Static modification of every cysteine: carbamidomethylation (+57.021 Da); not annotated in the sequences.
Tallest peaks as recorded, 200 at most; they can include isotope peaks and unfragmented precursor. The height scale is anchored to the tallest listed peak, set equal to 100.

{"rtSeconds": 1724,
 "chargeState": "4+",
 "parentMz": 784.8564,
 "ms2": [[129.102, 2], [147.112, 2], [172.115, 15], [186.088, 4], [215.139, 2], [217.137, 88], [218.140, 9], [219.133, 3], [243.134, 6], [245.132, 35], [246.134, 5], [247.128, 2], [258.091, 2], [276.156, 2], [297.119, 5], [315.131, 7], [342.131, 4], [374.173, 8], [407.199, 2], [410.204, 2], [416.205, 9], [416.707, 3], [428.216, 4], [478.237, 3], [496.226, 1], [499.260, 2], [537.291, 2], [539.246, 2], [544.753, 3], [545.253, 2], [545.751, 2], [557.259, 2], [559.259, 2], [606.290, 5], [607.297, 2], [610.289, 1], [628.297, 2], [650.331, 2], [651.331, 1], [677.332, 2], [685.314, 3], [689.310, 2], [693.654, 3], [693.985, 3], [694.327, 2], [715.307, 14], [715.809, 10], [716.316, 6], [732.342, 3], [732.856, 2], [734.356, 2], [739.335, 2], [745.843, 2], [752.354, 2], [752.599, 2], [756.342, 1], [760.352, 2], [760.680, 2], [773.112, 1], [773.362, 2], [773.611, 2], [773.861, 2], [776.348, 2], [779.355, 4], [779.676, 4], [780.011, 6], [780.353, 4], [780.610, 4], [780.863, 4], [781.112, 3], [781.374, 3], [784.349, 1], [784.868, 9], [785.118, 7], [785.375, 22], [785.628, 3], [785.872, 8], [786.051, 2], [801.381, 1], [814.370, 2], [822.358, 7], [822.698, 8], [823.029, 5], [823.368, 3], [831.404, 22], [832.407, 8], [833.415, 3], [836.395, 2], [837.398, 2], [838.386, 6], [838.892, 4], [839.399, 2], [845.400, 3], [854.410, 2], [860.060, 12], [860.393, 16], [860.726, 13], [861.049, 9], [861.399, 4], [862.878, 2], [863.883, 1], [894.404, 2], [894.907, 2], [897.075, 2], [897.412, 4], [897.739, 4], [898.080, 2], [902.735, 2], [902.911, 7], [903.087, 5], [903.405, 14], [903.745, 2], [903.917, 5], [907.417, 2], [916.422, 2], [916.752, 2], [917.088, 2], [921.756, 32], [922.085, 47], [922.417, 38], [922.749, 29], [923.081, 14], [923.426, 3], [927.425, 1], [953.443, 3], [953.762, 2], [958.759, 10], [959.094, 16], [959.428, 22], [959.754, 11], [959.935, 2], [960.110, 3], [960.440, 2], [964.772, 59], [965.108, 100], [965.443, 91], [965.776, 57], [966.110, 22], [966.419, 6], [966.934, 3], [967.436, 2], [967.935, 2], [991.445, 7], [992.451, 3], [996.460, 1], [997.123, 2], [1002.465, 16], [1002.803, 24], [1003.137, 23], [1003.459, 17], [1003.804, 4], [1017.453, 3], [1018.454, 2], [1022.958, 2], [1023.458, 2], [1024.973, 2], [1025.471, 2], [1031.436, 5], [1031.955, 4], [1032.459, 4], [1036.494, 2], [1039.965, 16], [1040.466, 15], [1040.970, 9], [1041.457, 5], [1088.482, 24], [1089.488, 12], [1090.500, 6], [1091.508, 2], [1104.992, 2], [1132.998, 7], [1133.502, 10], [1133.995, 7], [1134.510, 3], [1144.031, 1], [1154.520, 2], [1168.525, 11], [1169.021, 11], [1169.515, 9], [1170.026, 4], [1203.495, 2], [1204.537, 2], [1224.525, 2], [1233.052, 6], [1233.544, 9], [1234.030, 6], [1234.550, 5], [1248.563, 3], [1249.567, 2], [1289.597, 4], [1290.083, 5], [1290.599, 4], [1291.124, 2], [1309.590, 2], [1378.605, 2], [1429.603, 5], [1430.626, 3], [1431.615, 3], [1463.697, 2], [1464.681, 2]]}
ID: MLEGQLEAGEPKEGTHPEDPCPGAGAAMEK
Posterior probability: 0.99
Runners-up: none
Modified residues: only the fixed ones; Backbone bonds with an ion: 22 of 29; Precursor neutral mass: 3135.396 Da
Fragment annotation:
129.102 y1-H2O+
147.112 y1+
186.088 int. GQ
215.139 int. LE-CO
217.137 a2+
218.140 a2+ isotope
243.134 int. LE
245.132 b2+
246.134 b2+ isotope
258.091 int. PC
276.156 y2+
297.119 int. EGQ-H2O
315.131 int. EGQ
342.131 int. PED
374.173 b3+
407.199 y3+
416.205 y9++
416.707 y9++ isotope
428.216 int. LEGQ
478.237 y4+
496.226 y10++
544.753 y11++
545.253 y11++ isotope
545.751 y11++ 2nd isotope
559.259 b5+
606.290 y6+
607.297 y6+ isotope
650.331 int. PKEGTH
651.331 int. PKEGTH isotope
677.332 y7+
693.654 y20+++
693.985 y20+++ isotope
715.307 y14++
715.809 y14++ isotope
716.316 y14++ 2nd isotope
734.356 y8+
779.355 y23+++
780.610 precursor-NH3++++
780.863 precursor-NH3++++ isotope
781.112 precursor-NH3++++ 2nd isotope
801.381 b7+
814.370 y9-NH3+
822.358 y24+++
822.698 y24+++ isotope
823.029 y24+++ 2nd isotope
823.368 y24+++ 3rd isotope
831.404 y9+
832.407 y9+ isotope
833.415 y9+ 2nd isotope
845.400 b16-H2O++
854.410 b16++
860.060 y25+++
860.393 y25+++ isotope
860.726 y25+++ 2nd isotope
862.878 y17++
894.404 b17-NH3++
894.907 b17-NH3++ isotope
902.735 y26+++
921.756 y27+++
922.085 y27+++ isotope
922.417 y27+++ 2nd isotope
922.749 y27+++ 3rd isotope
964.772 y28+++
965.108 y28+++ isotope
965.443 y28+++ 2nd isotope
965.776 y28+++ 3rd isotope
991.445 y10+
992.451 y10+ isotope
1002.465 y29+++
1002.803 y29+++ isotope
1003.137 y29+++ 2nd isotope
1024.973 b19++
1025.471 b19++ isotope
1031.436 y20-NH3++
1039.965 y20++
1040.466 y20++ isotope
1040.970 y20++ 2nd isotope
1088.482 y11+
1089.488 y11+ isotope
1090.500 y11+ 2nd isotope
1091.508 y11+ 3rd isotope
1132.998 y22++
1133.502 y22++ isotope
1133.995 y22++ 2nd isotope
1168.525 y23++
1169.021 y23++ isotope
1169.515 y23++ 2nd isotope
1170.026 y23++ 3rd isotope
1203.495 y12+
1224.525 y24-NH3++
1233.052 y24++
1233.544 y24++ isotope
1289.597 y25++
1429.603 y14+

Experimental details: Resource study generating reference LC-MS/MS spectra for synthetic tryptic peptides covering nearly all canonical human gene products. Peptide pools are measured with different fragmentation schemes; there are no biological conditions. Conditions of this sample: run type: standard. The data were collected using HCD fragmentation. No biological sample was used; the peptides were synthesised.